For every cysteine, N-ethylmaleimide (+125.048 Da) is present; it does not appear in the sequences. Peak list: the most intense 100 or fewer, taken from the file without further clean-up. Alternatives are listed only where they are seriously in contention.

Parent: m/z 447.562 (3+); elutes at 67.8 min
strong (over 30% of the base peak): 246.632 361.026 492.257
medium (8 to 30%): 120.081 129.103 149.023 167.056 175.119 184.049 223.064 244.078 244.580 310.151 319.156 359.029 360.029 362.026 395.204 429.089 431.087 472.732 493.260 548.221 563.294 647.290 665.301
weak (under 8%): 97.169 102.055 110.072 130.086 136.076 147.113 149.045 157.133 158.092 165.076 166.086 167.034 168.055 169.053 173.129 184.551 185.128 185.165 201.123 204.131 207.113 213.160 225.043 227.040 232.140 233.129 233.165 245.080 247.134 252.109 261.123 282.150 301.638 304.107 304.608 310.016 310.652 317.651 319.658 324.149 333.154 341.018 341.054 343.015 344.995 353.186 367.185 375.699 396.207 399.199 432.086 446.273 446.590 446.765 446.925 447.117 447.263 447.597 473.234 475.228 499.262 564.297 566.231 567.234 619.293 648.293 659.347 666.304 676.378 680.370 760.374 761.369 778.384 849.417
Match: EANHNVLAPYGR, probability 99%
Mods: none | Chemical formula: C58H89N19O18 | Backbone bonds with an ion: 7 of 11 | Residues whose order the peaks leave open: E1-N5
Fragment matches: {"492.257": "y4", "246.632": "y4++", "563.294": "y5", "647.290": "b6-H2O", "665.301": "b6", "395.204": "y3", "493.260": "y4 isotope", "175.119": "y1", "548.221": "b5-H2O", "110.072": "immonium H", "247.134": "y4++ isotope", "666.304": "b6 isotope", "564.297": "y5 isotope", "566.231": "b5", "676.378": "y6", "760.374": "b7-H2O", "136.076": "immonium Y", "232.140": "y2", "102.055": "a1", "648.293": "b6-H2O isotope", "333.154": "b6++", "778.384": "b7", "324.149": "b6-H2O++", "659.347": "y6-NH3", "282.150": "y5++", "396.207": "y3 isotope", "475.228": "y4-NH3", "849.417": "b8", "158.092": "y1-NH3", "567.234": "b5 isotope"}

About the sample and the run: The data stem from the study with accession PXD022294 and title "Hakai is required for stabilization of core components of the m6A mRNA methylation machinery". Source species: Drosophila melanogaster. Recorded for this sample: strain: S2R+; material: cells; genotype: control knockdown (lacZ dsRNA). Enzyme used for proteolysis: trypsin. Instrument: Q Exactive Plus; fragmentation: HCD.